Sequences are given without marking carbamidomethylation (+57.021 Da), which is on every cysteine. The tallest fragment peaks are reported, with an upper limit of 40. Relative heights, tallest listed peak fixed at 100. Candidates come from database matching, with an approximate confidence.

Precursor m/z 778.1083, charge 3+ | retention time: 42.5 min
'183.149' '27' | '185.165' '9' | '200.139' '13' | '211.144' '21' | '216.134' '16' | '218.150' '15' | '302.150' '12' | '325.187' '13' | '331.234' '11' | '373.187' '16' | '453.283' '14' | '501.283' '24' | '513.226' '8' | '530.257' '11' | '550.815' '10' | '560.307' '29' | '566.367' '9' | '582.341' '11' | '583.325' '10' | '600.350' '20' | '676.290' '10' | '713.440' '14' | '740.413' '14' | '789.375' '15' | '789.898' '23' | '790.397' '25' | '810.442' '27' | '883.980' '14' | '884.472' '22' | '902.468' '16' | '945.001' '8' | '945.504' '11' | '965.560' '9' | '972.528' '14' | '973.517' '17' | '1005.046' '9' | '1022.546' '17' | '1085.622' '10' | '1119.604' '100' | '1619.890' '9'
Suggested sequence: IPLNKFPGFAKPGTEQYLLAK
ID confidence: 99%
Lower-ranked matches: -
Formula: C112H174N26O28; Error: +1.7 ppm; Share of listed intensity explained: 68%; Bonds covered: 11 of 20; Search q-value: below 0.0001; Protein: Sorting nexin-9 (SNX9, Q9Y5X1); Protein positions: 203-223; Taxon: Homo sapiens; Order not shown by the fragments: N4-K5, P7-A10, G13-Y17, A20-K21
Identified fragments:
ion	m/z
a2	183.149
y2-18	200.139
b2	211.144
y2	218.150
int(FPG)	302.150
int(PLN)	325.187
y3	331.234
int(PGFA)	373.187
int(PLNK)	453.283
int(PGFAK)	501.283
y10^2	560.307
b5	566.367
int(PLNKF)	600.350
int(PGTEQY)	676.290
b6	713.440
y20^3	740.413
y15^2	810.442
y16^2	883.980
b17^2	945.001
b17^2+i	945.504
y18^2	1005.046
y9	1022.546
b10	1085.622
y10	1119.604
y15	1619.890

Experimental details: The material is from Homo sapiens. Sample details: strain: HEK293T; material: cells; treatment: paclitaxel (mitotic arrest); time: mitosis; medium: DMEM with 10% fetal bovine serum; extract: anti-FLAG immunoprecipitation, in-gel digest. Peptides were produced with trypsin as the protease. The fragmentation method was HCD, and the measurements were made on Q Exactive HF.